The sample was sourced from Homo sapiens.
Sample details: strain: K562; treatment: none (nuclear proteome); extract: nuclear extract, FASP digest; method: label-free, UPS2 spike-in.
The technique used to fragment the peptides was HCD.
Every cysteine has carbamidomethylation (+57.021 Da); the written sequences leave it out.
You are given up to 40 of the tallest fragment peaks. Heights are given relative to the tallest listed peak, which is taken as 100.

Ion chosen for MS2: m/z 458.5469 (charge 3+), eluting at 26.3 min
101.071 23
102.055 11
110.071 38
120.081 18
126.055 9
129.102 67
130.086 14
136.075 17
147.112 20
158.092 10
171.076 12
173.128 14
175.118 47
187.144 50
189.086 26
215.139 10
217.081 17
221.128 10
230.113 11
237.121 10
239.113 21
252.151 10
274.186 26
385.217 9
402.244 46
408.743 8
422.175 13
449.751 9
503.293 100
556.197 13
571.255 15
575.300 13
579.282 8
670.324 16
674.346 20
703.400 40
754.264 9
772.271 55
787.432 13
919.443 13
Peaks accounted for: y1 +R (175.118), y2 +V (274.186), y3 +Q (402.244), y4 +T (503.293), y4++ (252.151), y8 (919.443), y10++ +TH (579.282), b2 +SE (217.081), b7 (772.271), y1-NH3 (158.092), y3-NH3 (385.217), b7-H2O (754.264), a2 (189.086), internal TQ (230.113), internal TH (239.113), immonium Q (101.071), immonium E (102.055), immonium H (110.071)
ID: SETHSDDVTQVR
Estimated confidence: 0.99
PTMs: none
Molecular formula: C54H88N18O24
Calculated mass: 1372.6219 Da
Mass error: -2.2 ppm
Cleavages seen: 7 of 11
Neutral mass: 1372.619 Da
Residues whose order the peaks leave open: S1-E2, T3-H4, S5-D7